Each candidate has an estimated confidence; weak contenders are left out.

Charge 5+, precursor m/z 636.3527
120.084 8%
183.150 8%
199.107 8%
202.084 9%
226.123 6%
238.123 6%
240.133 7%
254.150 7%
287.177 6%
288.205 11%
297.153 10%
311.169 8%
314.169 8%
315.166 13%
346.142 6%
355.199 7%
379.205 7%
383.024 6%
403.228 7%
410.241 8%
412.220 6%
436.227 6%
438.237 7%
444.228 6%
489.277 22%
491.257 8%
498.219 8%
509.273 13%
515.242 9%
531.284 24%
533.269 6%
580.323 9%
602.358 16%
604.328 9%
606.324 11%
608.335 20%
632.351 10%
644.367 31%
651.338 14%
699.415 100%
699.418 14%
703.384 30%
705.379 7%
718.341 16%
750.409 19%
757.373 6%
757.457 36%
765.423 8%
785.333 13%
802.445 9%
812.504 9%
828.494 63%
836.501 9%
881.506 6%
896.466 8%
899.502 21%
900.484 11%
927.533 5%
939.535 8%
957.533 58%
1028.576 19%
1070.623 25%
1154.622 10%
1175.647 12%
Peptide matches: {"AAPTPAAAVPPPSPGVAPVPTGVFTDIPISNIR": "90%"}
PTMs: none
Monoisotopic mass: 3176.7234 Da
Mass error: +1.2 ppm
Intensity explained: 37%
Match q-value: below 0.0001
Fragment ions: 120.084 [Imm-F]; 240.133 [b3]; 254.150 [internal PGV]; 288.205 [y2]; 311.169 [internal PAAA]; 315.166 [internal ISN]; 355.199 [internal VPTG]; 410.241 [a5]; 412.220 [internal PISN]; 438.237 [b5]; 489.277 [y4]; 491.257 [b6-H2O]; 509.273 [b6]; 533.269 [internal PPPSPG]; 602.358 [y5]; 651.338 [b8]; 699.415 [y6]; 750.409 [b9]; 765.423 [y14^2]; 812.504 [y7]; 927.533 [y8]; 939.535 [y18-H2O^2]; 1028.576 [y9]; 1175.647 [y10]

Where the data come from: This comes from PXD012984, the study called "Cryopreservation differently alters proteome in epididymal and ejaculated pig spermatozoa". Species: Sus scrofa domesticus. The study compares the proteome of fresh and frozen-thawed boar spermatozoa taken from the cauda epididymis and from the ejaculate of the same boars, which differ in how well they survive freezing. Four sperm sources (fresh and frozen-thawed, epididymal and ejaculated) were quantified by SWATH with three technical replicates each. Digestion was done with trypsin. The data come from TripleTOF 5600.